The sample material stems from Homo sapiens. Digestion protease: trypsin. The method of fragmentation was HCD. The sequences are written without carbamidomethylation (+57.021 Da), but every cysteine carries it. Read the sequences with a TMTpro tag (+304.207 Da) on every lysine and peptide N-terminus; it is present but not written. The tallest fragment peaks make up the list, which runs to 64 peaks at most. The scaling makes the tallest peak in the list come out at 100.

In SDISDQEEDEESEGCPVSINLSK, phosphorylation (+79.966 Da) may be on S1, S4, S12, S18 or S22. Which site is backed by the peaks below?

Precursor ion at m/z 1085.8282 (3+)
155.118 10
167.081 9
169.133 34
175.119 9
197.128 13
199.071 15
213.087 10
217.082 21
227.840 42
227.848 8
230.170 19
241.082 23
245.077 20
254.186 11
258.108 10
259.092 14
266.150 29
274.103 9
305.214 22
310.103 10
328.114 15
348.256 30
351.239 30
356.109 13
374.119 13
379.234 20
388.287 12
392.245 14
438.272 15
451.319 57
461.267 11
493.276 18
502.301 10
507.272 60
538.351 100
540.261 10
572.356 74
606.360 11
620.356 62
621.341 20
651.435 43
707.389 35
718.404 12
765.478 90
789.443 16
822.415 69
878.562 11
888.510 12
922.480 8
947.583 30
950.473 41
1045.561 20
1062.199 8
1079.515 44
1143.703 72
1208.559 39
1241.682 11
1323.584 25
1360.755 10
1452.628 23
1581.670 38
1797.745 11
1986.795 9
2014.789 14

S18, not S22, is consistent with y2 at 538.351, y3 at 651.435 and y4 at 765.478. S18 accounts for y8++ at 621.341, y6 at 1045.561 and b15 at 2014.789, which S12 cannot do. The assignment to S18 agrees with b5 at 822.415, b6 at 950.473 and b7 at 1079.515, while the assignment to S4 does not. The modification sits at S18, so the peptide is SDISDQEEDEESEGCPVS(ph)INLSK.

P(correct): 0.99
Peak assignments:
  538.351 y2
  765.478 y4
  572.356 y8-H3PO4++
  1143.703 y8-H3PO4
  822.415 b5
  620.356 b3
  507.272 b2
  451.319 y1
  1079.515 b7
  651.435 y3
  950.473 b6
  1208.559 b8
  1581.670 b11
  707.389 b4
  169.133 int. PV-CO
  947.583 y6-H3PO4
  1323.584 b9
  241.082 int. EE-H2O
  1452.628 b10
  305.214 whole tag
  217.082 int. ES
  245.077 int. ED
  1045.561 y6
  621.341 y8++
  199.071 int. ES-H2O
  259.092 int. EE
  2014.789 b15
  392.245 b1
  356.109 int. EED-H2O
  197.128 int. PV
  374.119 int. EED
  1797.745 b13
  878.562 y5
  1241.682 y8
  1360.755 y10-H3PO4
  258.108 int. QE
  1986.795 a15
  274.103 int. SEG
  922.480 a6